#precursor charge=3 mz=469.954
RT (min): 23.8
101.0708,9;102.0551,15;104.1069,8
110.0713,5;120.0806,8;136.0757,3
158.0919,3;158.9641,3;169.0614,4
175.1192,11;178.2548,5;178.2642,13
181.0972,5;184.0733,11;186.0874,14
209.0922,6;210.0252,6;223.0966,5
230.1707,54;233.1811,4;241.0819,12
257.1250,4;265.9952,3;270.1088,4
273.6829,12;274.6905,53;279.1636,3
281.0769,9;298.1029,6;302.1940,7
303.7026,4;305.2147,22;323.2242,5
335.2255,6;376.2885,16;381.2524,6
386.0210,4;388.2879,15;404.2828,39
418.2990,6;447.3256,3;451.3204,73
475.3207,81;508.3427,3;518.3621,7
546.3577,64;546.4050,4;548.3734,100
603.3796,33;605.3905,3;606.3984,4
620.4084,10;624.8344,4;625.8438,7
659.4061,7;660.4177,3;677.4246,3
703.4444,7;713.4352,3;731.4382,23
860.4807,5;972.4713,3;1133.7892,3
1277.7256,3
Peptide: [TMTpro]-VAAGQEPK[TMTpro]
Probability: 0.99
Calculated mass: 1406.8379 Da
Bond coverage: 7 of 7
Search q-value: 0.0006
From protein: Adenosine 5'-monophosphoramidase HINT3 (Hint3, Q9CPS6)
Species: Mus musculus
Neutral mass: 1406.840 Da
Residues the ladder does not order: none
Ion assignments: 451.3204 = y1+; 548.3734 = y2+; 274.6905 = y2++; 404.2828 = b1+; 475.3207 = b2+; 546.3577 = b3+; 603.3796 = b4+; 731.4382 = b5+; 860.4807 = b6+; 659.4061 = y3-H2O+; 376.2885 = a1+; 447.3256 = a2+; 518.3621 = a3+; 703.4444 = a5+; 158.0919 = int(GQ-CO); 186.0874 = int(GQ); 257.1250 = int(AGQ); 101.0708 = immonium Q; 102.0551 = immonium E; 305.2147 = intact tag

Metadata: The sample material stems from Mus musculus. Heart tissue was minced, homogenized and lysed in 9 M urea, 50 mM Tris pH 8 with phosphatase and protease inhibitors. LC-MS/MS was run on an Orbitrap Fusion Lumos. The sample: material: heart. The sample was digested using trypsin. The spectra come from Orbitrap Fusion Lumos, and fragmentation was by HCD.